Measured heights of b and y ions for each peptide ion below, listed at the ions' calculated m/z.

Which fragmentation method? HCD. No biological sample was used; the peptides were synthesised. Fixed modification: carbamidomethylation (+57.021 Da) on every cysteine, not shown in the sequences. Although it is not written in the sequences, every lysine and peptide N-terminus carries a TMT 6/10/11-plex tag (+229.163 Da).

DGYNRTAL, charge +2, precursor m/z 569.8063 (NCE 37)
<peaks>
132.1019 <50> y1+,
203.1390 <70> y2+,
304.1867 <10> y3+,
345.1971 <999> b1+,
402.2186 <80> b2+,
418.2166 <190> b5++,
460.2878 <20> y4+,
468.7405 <60> b6++,
504.2590 <80> b7++,
565.2819 <160> b3+,
574.3307 <20> y5+,
679.3249 <100> b4+,
737.3940 <10> y6+,
794.4155 <859> y7+
</peaks>

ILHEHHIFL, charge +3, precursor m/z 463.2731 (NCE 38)
<peaks>
132.1019 <190> y1+,
279.1703 <370> y2+,
297.2023 <100> b3++,
343.2543 <430> b1+,
361.7236 <140> b4++,
398.2110 <10> y6++,
430.2530 <999> b5++,
456.3383 <549> b2+,
498.7825 <669> b6++,
529.3133 <10> y4+,
555.3245 <50> b7++,
593.3973 <290> b3+,
722.4398 <629> b4+,
859.4988 <589> b5+
</peaks>

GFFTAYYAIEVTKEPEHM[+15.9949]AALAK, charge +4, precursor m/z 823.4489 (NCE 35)
<peaks>
287.1917 <40> b1+,
376.2757 <400> y1+,
434.2601 <60> b2+,
447.3128 <500> y2+,
493.7864 <90> y7++,
560.3969 <430> y3+,
581.3285 <110> b3+,
606.8340 <60> y9++,
631.4340 <390> y4+,
671.3553 <20> y10++,
682.3762 <220> b4+,
702.4711 <519> y5+,
714.4062 <40> y15+++,
738.0853 <30> y16+++,
753.4133 <879> b5+,
792.4397 <60> y17+++,
814.7631 <100> b17+++,
849.5065 <120> y6+,
849.9843 <60> y11++,
863.7748 <70> b18+++,
887.4539 <60> b19+++,
900.5081 <150> y12++,
911.1329 <40> b20+++,
916.4766 <999> b6+,
950.0424 <110> y13++,
975.5425 <130> b13++,
1014.5637 <140> y14++,
1040.0638 <410> b14++,
1071.1057 <90> y15++,
1079.5399 <290> b7+,
1106.6243 <50> y16++,
1150.5770 <529> b8+,
1153.1115 <240> b16++,
1212.6608 <50> y9+,
1221.6409 <40> b17++,
1263.6611 <100> b9+,
1392.7037 <90> b10+,
1491.7721 <40> b11+
</peaks>

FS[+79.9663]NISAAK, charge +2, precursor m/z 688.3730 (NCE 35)
<peaks>
376.2757 <729> y1+,
377.2386 <679> b1+,
447.3128 <500> y2+,
518.3500 <430> y3+,
544.2370 <90> b2+,
605.3820 <999> y4+,
658.2799 <70> b3+,
718.4661 <250> y5+,
771.3640 <100> b4+,
832.5090 <380> y6+,
999.5073 <40> y7+
</peaks>

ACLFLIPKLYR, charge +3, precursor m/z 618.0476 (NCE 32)
<peaks>
175.1190 <585> y1+,
301.2073 <146> b1+,
338.1823 <49> y2+,
451.2664 <24> y3+,
453.2921 <536> y5++,
461.2380 <134> b2+,
509.8342 <146> y6++,
566.3762 <73> y7++,
574.3220 <353> b3+,
639.9104 <85> y8++,
696.4525 <110> y9++,
701.4382 <244> b8++,
721.3904 <719> b4+,
757.9803 <244> b9++,
776.4678 <280> y10++,
834.4745 <914> b5+,
839.5120 <670> b10++,
905.5770 <999> y5+,
947.5586 <317> b6+,
1018.6611 <134> y6+,
1131.7451 <110> y7+,
1278.8136 <61> y8+
</peaks>

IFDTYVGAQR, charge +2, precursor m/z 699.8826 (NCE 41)
<peaks>
175.1190 <999> y1+,
303.1775 <90> y2+,
343.2543 <639> b1+,
374.2146 <70> y3+,
431.2361 <170> y4+,
490.3227 <130> b2+,
530.3045 <90> y5+,
605.3496 <739> b3+,
693.3679 <130> y6+,
706.3973 <589> b4+,
794.4155 <729> y7+,
869.4606 <390> b5+,
909.4424 <120> y8+,
968.5291 <90> b6+,
1025.5505 <160> b7+,
1056.5109 <200> y9+,
1096.5876 <30> b8+,
1224.6462 <110> b9+
</peaks>